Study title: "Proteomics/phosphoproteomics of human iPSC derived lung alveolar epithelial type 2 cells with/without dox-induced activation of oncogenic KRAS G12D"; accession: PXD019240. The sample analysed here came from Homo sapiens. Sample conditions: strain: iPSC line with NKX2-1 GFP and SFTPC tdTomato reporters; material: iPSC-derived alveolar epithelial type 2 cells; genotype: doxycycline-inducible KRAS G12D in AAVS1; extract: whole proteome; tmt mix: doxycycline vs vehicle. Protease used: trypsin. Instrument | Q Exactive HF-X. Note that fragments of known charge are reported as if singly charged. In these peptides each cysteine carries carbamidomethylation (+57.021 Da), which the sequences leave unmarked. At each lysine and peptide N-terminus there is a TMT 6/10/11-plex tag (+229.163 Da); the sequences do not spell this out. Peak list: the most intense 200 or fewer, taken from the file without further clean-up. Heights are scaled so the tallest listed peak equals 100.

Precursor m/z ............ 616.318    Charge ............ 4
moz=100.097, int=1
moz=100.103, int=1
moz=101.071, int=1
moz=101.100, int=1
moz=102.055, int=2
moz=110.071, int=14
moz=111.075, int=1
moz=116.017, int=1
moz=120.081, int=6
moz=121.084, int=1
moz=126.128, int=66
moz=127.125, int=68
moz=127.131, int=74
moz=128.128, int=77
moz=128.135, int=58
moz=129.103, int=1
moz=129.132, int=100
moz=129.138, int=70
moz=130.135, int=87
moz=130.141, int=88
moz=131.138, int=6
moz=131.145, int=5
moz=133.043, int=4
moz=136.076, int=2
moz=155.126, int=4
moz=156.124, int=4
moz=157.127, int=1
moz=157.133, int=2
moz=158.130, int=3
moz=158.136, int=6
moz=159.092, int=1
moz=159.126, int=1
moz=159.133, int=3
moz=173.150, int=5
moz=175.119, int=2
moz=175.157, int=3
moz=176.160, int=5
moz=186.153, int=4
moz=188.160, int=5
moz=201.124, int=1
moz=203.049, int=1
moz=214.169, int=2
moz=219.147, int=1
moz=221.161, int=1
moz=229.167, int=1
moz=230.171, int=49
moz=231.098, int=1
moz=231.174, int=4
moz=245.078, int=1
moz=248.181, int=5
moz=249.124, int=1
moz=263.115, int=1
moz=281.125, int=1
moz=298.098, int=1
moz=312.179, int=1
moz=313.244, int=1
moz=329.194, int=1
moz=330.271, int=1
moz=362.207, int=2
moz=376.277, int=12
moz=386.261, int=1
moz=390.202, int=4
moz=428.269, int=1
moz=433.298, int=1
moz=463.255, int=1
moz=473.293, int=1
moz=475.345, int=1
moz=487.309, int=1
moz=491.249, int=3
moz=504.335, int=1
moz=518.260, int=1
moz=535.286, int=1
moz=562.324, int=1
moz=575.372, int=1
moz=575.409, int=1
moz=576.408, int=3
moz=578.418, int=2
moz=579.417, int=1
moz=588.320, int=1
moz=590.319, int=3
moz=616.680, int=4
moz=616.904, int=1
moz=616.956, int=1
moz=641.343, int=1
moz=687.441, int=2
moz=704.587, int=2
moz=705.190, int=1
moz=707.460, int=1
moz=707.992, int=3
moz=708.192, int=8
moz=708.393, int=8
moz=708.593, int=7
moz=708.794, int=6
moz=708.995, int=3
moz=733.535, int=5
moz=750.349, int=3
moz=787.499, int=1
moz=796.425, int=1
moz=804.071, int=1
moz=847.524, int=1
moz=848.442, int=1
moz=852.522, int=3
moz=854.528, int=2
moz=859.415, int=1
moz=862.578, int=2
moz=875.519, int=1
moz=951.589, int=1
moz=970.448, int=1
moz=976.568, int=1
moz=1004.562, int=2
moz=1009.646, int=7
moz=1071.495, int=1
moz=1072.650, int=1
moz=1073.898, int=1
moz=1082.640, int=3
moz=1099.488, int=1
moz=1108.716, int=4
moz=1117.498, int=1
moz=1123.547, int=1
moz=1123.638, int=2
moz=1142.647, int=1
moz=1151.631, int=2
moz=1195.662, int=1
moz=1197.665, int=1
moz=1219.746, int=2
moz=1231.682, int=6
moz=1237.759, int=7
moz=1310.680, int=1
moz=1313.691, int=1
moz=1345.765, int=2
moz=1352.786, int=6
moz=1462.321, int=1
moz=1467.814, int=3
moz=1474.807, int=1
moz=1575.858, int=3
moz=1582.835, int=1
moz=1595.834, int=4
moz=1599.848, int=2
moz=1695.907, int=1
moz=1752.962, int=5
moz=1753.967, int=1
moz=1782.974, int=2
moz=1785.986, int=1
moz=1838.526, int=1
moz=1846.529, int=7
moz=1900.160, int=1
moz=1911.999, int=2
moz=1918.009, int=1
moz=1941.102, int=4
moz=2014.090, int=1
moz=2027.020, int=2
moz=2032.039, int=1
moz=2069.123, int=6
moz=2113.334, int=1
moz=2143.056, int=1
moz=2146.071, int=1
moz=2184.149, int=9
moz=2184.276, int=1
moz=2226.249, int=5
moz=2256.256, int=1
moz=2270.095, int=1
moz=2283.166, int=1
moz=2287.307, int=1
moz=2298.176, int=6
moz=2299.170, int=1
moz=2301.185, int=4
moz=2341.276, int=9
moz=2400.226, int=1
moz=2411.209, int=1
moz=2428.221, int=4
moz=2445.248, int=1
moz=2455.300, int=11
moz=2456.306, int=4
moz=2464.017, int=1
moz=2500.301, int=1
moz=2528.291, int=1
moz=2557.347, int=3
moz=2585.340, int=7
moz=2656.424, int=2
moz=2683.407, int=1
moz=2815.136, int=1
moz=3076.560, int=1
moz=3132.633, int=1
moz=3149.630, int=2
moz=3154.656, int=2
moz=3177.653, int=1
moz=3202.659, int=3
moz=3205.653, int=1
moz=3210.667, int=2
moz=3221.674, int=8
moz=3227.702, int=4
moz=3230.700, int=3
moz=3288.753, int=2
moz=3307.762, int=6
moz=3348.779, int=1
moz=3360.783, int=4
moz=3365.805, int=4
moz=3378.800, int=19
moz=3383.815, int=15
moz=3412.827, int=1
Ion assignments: imm E (102.055); imm H (110.071); imm H isotope (111.075); reporter (126.128); reporter (127.125); reporter (127.131); reporter (128.128); reporter (128.135); reporter (129.132); reporter (129.138); reporter (130.135); reporter (130.141); reporter (131.138); reporter (131.145); imm C(cam) (133.043); imm W (159.092); y_1 (175.119); whole tag (230.171); whole tag isotope (231.174); y_3 (329.194); a_1 (362.207); b_1 (390.202); a_2 (463.255); b_2 (491.249); a_3 (562.324); b_3 (590.319); b_4 (750.349); y_5 (787.499); y_12-NH3++ (848.442); b_6-H2O (970.448); y_7 (1072.650); b_7-H2O (1099.488); b_7 (1117.498); y_9 (1345.765); y_10 (1474.807); y_11 (1575.858)
Ranking:
- CTVCHTEICWVTKGPR | 0.90
Modified residues: only the fixed ones | Calculated mass: 2461.2434 Da | Backbone bonds with an ion: 11 of 15 | Source protein: RanBP-type and C3HC4-type zinc finger-containing protein 1 (RBCK1, Q9BYM8)